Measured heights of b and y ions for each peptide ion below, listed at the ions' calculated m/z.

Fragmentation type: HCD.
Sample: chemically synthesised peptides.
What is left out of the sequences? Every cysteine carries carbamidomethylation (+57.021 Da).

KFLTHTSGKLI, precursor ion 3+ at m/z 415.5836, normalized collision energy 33
Mz 132.10 Int 100 "y1+"
Mz 187.14 Int 6 "y3++"
Mz 245.19 Int 51 "y2+"
Mz 276.17 Int 9 "b2+"
Mz 314.18 Int 9 "b5++"
Mz 364.71 Int 3 "b6++"
Mz 373.28 Int 9 "y3+"
Mz 378.22 Int 20 "y7++"
Mz 389.25 Int 9 "b3+"
Mz 428.75 Int 17 "y8++"
Mz 430.30 Int 11 "y4+"
Mz 436.73 Int 14 "b8++"
Mz 485.29 Int 9 "y9++"
Mz 490.30 Int 17 "b4+"
Mz 500.78 Int 14 "b9++"
Mz 517.33 Int 23 "y5+"
Mz 557.32 Int 6 "b10++"
Mz 558.82 Int 14 "y10++"
Mz 618.38 Int 26 "y6+"
Mz 627.36 Int 14 "b5+"
Mz 728.41 Int 3 "b6+"
Mz 755.44 Int 11 "y7+"
Mz 856.49 Int 20 "y8+"
Mz 872.46 Int 46 "b8+"

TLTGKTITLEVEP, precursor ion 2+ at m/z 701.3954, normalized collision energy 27
Mz 116.07 Int 100 "y1+"
Mz 215.14 Int 16 "b2+"
Mz 245.11 Int 6 "y2+"
Mz 316.19 Int 4 "b3+"
Mz 344.18 Int 3 "y3+"
Mz 465.29 Int 2 "b9++"
Mz 501.30 Int 3 "b5+"
Mz 529.81 Int 21 "b10++"
Mz 579.34 Int 5 "b11++"
Mz 602.35 Int 3 "b6+"
Mz 643.86 Int 2 "b12++"
Mz 715.43 Int 5 "b7+"
Mz 901.49 Int 5 "y8+"
Mz 929.57 Int 7 "b9+"
Mz 1058.61 Int 24 "b10+"
Mz 1086.60 Int 2 "y10+"
Mz 1157.68 Int 12 "b11+"
Mz 1187.65 Int 3 "y11+"
Mz 1286.72 Int 21 "b12+"

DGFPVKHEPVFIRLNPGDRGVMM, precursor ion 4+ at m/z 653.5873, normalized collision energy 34
Mz 150.06 Int 34 "y1+"
Mz 173.06 Int 5 "b2+"
Mz 281.10 Int 4 "y2+"
Mz 320.12 Int 9 "b3+"
Mz 391.20 Int 7 "b7++"
Mz 455.72 Int 9 "b8++"
Mz 504.25 Int 5 "b9++"
Mz 567.97 Int 16 "y15+++"
Mz 593.29 Int 9 "y5+"
Mz 623.31 Int 4 "y11++"
Mz 644.34 Int 7 "b6+"
Mz 656.67 Int 11 "y17+++"
Mz 679.86 Int 9 "y12++"
Mz 699.37 Int 12 "y18+++"
Mz 732.39 Int 7 "y19+++"
Mz 753.39 Int 61 "y13++"
Mz 764.74 Int 66 "y20+++"
Mz 777.75 Int 2 "b21+++"
Mz 781.40 Int 5 "b7+"
Mz 802.92 Int 23 "y14++"
Mz 813.76 Int 4 "y21+++"
Mz 821.43 Int 7 "b22+++"
Mz 851.45 Int 100 "y15++"
Mz 862.39 Int 7 "y8+"
Mz 910.44 Int 12 "b8+"
Mz 915.97 Int 20 "y16++"
Mz 984.50 Int 30 "y17++"
Mz 1048.55 Int 9 "y18++"

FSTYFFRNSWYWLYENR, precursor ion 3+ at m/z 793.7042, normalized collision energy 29
Mz 175.12 Int 15 "y1+"
Mz 235.11 Int 22 "b2+"
Mz 289.16 Int 23 "y2+"
Mz 336.16 Int 3 "b3+"
Mz 418.20 Int 20 "y3+"
Mz 440.72 Int 4 "y6++"
Mz 522.25 Int 3 "y7++"
Mz 581.27 Int 100 "y4+"
Mz 668.81 Int 3 "b10++"
Mz 694.35 Int 99 "y5+"
Mz 750.34 Int 5 "b11++"
Mz 843.38 Int 7 "b12++"
Mz 867.41 Int 33 "y12++"
Mz 880.43 Int 95 "y6+"
Mz 940.95 Int 59 "y13++"
Mz 949.46 Int 4 "b7+"
Mz 1022.48 Int 49 "y14++"
Mz 1043.49 Int 49 "y7+"
Mz 1063.50 Int 6 "b8+"
Mz 1073.00 Int 66 "y15++"
Mz 1116.52 Int 36 "y16++"
Mz 1150.53 Int 14 "b9+"
Mz 1229.57 Int 7 "y8+"
Mz 1316.61 Int 3 "y9+"
Mz 1336.61 Int 22 "b10+"
Mz 1430.65 Int 3 "y10+"
Mz 1499.67 Int 23 "b11+"

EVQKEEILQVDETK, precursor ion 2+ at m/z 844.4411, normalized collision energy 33
Mz 147.11 Int 27 "y1+"
Mz 229.12 Int 17 "b2+"
Mz 248.16 Int 58 "y2+"
Mz 357.18 Int 23 "b3+"
Mz 377.20 Int 27 "y3+"
Mz 485.27 Int 8 "b4+"
Mz 492.23 Int 62 "y4+"
Mz 591.30 Int 63 "y5+"
Mz 614.31 Int 20 "b5+"
Mz 666.36 Int 35 "y11++"
Mz 719.36 Int 50 "y6+"
Mz 730.39 Int 15 "y12++"
Mz 743.36 Int 22 "b6+"
Mz 779.92 Int 7 "y13++"
Mz 832.44 Int 85 "y7+"
Mz 856.44 Int 23 "b7+"
Mz 945.53 Int 43 "y8+"
Mz 969.53 Int 8 "b8+"
Mz 1074.57 Int 60 "y9+"
Mz 1097.58 Int 5 "b9+"
Mz 1203.61 Int 100 "y10+"
Mz 1331.71 Int 48 "y11+"

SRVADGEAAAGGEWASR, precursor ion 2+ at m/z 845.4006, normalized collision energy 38
Mz 175.12 Int 65 "y1+"
Mz 244.14 Int 18 "b2+"
Mz 262.15 Int 7 "y2+"
Mz 519.27 Int 28 "y4+"
Mz 529.27 Int 100 "b5+"
Mz 715.34 Int 9 "b7+"
Mz 762.35 Int 10 "y7+"
Mz 833.39 Int 20 "y8+"
Mz 904.43 Int 10 "y9+"
Mz 928.45 Int 6 "b10+"
Mz 975.46 Int 38 "y10+"
Mz 1042.49 Int 6 "b12+"
Mz 1104.51 Int 6 "y11+"
Mz 1161.53 Int 69 "y12+"
Mz 1171.53 Int 29 "b13+"
Mz 1276.56 Int 17 "y13+"
Mz 1347.59 Int 16 "y14+"
Mz 1446.66 Int 6 "y15+"

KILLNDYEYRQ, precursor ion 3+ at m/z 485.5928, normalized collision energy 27
Mz 147.08 Int 5 "y1+"
Mz 233.62 Int 4 "y3++"
Mz 242.19 Int 7 "b2+"
Mz 291.70 Int 2 "b5++"
Mz 303.18 Int 10 "y2+"
Mz 349.22 Int 5 "b6++"
Mz 355.27 Int 18 "b3+"
Mz 379.68 Int 8 "y5++"
Mz 466.24 Int 82 "y3+"
Mz 468.35 Int 16 "b4+"
Mz 582.40 Int 5 "b5+"
Mz 595.28 Int 100 "y4+"
Mz 654.85 Int 2 "b10++"
Mz 697.42 Int 69 "b6+"
Mz 758.35 Int 15 "y5+"
Mz 860.49 Int 7 "b7+"
Mz 873.37 Int 6 "y6+"
Mz 987.42 Int 1 "y7+"
Mz 989.53 Int 2 "b8+"